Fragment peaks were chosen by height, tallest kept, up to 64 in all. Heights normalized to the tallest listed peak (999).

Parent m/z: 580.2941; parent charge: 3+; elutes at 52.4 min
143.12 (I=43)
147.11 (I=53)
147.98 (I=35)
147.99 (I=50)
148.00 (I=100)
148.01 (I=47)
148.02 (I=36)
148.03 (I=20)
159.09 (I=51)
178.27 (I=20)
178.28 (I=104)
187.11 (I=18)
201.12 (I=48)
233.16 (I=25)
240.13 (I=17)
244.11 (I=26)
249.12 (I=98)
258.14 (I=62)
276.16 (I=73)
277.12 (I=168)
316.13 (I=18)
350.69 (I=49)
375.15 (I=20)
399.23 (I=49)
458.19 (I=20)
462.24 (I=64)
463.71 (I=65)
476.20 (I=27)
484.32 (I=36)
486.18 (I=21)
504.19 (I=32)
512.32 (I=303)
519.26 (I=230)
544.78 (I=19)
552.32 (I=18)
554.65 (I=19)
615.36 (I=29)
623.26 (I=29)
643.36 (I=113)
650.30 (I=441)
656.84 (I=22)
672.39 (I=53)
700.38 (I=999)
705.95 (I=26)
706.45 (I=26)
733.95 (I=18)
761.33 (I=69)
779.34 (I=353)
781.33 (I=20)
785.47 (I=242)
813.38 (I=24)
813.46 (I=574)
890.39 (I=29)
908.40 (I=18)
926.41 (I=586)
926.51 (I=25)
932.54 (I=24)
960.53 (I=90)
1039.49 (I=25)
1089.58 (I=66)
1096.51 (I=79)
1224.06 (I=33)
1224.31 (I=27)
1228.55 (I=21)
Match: RELLMGIFEMGWEK
Conf.: very strong
Modified residues: none | Elemental formula: C79H123N19O21S2 | Precursor error: +1.3 ppm | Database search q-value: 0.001 | Observed mass: 1737.860 Da | Order taken from the database: R1-L3
Identified fragments:
147.11,y1 +K
276.16,y2 +E
462.24,y3 +W
519.26,y4 +G
650.30,y5 +M
779.34,y6 +E
926.41,y7 +F
463.71,y7^2
1039.49,y8 +I
1096.51,y9 +G
399.23,b3 +REL
512.32,b4 +L
643.36,b5 +M
700.38,b6 +G
350.69,b6^2
813.46,b7 +I
960.53,b8 +F
1089.58,b9 +E
258.14,y2-18
761.33,y6-18
908.40,y7-18
484.32,a4
615.36,a5
672.39,a6
785.47,a7
932.54,a8
244.11,int. GW
249.12,int. FE-28
277.12,int. FE
316.13,int. WE
375.15,int. MGW
504.19,int. EMGW
159.09,imm. W

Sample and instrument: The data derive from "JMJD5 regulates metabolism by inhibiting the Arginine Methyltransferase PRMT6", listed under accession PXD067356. Species in the dataset: Homo sapiens and Mus musculus. Sample details: genotype: JMJD5 catalytically dead mutant. Enzyme: trypsin. Instrument: Orbitrap Fusion Lumos (fragmentation by HCD).